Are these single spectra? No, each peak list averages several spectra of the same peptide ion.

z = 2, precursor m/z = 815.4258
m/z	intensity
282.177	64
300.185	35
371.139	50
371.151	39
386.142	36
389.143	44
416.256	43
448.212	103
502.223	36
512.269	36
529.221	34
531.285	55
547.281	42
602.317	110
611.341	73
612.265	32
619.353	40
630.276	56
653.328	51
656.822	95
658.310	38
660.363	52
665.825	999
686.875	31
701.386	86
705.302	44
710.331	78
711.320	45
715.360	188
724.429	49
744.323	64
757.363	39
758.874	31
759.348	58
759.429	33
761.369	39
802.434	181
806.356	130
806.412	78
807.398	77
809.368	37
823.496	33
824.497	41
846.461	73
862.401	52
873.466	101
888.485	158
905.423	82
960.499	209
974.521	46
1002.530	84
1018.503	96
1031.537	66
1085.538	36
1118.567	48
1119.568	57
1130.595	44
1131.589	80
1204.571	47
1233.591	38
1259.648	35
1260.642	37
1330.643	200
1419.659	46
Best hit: ISVPDSASATVADLQR
Confidence in the match: 0.99
Alternatives: none
Mods: none
Molecular formula: C68H116N20O26
Monoisotopic mass: 1628.8370 Da
Bonds covered: 13 of 15
Order not fixed by the main ion series: L14-R16
Assigned peaks: 282.177 [b3-H2O]; 300.185 [b3]; 371.151 [int PDSA]; 416.256 [y3]; 512.269 [b5]; 529.221 [int PDSASA]; 531.285 [y4]; 602.317 [y5]; 656.822 [y13-H2O++]; 665.825 [y13++]; 701.386 [y6]; 715.360 [y14++]; 757.363 [b8]; 758.874 [y15++]; 802.434 [y7]; 806.412 [prec-H2O++]; 873.466 [y8]; 960.499 [y9]; 1031.537 [y10]; 1118.567 [y11]; 1119.568 [y11 isotope]; 1233.591 [y12]; 1330.643 [y13]

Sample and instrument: The sample analysed here came from Zea mays. Fragment ions were generated by CID.